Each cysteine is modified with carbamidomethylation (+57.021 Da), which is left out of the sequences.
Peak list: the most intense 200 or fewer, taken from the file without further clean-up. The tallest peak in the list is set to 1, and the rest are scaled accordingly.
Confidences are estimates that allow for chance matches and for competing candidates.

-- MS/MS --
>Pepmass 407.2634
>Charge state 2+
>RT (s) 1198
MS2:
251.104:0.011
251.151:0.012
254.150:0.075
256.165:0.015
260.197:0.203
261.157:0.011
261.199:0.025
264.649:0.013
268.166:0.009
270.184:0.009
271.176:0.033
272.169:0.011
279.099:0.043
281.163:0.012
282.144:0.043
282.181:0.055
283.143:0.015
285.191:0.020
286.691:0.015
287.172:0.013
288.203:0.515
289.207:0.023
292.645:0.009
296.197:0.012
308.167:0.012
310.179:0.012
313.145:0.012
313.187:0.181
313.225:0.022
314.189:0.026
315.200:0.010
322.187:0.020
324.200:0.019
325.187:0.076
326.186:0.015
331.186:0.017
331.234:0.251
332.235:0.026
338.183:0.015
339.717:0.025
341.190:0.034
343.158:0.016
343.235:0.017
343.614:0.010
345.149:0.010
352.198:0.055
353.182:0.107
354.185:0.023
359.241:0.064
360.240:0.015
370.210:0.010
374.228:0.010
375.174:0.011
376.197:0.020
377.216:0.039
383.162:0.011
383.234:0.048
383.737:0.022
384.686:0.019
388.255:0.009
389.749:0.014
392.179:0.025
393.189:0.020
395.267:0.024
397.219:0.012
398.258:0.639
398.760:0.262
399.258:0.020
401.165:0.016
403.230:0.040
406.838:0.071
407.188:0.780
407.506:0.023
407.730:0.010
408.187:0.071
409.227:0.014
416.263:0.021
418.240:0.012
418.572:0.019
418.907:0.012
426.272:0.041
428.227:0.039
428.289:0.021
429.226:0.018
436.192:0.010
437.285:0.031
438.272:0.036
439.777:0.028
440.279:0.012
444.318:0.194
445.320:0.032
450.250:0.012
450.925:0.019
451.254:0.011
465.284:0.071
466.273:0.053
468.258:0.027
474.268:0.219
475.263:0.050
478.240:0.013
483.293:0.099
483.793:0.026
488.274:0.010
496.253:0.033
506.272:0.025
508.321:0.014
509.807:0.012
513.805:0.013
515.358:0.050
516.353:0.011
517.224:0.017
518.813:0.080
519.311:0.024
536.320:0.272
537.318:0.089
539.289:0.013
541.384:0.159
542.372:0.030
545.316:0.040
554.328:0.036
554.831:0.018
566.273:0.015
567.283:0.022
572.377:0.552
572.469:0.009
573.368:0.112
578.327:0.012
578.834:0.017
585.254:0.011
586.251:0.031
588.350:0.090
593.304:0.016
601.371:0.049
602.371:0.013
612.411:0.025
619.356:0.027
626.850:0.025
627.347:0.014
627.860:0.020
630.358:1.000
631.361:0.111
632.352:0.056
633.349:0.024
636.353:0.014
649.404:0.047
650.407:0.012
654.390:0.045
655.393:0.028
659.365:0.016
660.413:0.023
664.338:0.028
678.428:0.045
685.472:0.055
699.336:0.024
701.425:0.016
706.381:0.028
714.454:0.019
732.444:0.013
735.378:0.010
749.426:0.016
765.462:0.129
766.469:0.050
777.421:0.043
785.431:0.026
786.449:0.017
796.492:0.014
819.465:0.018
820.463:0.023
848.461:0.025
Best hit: QLGAIAIK
P(correct): 0.99
Modifications: none
Mass error: +0.3 ppm
Intensity explained: 35%
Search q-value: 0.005
Source protein: acetyl-CoA C-acetyltransferase (MXAN_3791, Q1D5V0)
Location: 29-36
Taxon: Myxococcus xanthus
Stretches of unproven order: I7-K8
Labelled peaks: 398.26 precursor-H2O^2+; 572.38 y6; 536.32 b6-H2O; 398.76 precursor-H2O^2+ M+1; 331.23 y3; 260.20 y2; 444.32 y4; 313.19 internal GAIA; 353.18 b4-NH3; 483.29 b5; 465.28 b5-H2O; 352.20 b4-H2O; 515.36 y5; 649.40 b7-H2O; 282.14 b3-NH3; 554.33 b6; 271.18 a3; 445.32 y4 M+1; 314.19 internal GAIA M+1; 332.24 y3 M+1; 261.20 y2 M+1; 354.19 b4-NH3 M+1; 313.23 y3-H2O; 399.26 precursor-H2O^2+ M+2; 343.24 y7^2+; 286.69 y6^2+; 256.17 internal AIA; 281.16 b3-H2O; 650.41 b7-H2O M+1; 370.21 b4

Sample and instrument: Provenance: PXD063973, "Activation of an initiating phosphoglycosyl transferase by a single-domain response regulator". The sample is from Myxococcus xanthus DK 1622. The sample: strain: DK1622 background; material: cells. For digestion, trypsin was used. Recorded with HCD fragmentation (instrument: Orbitrap Exploris 480).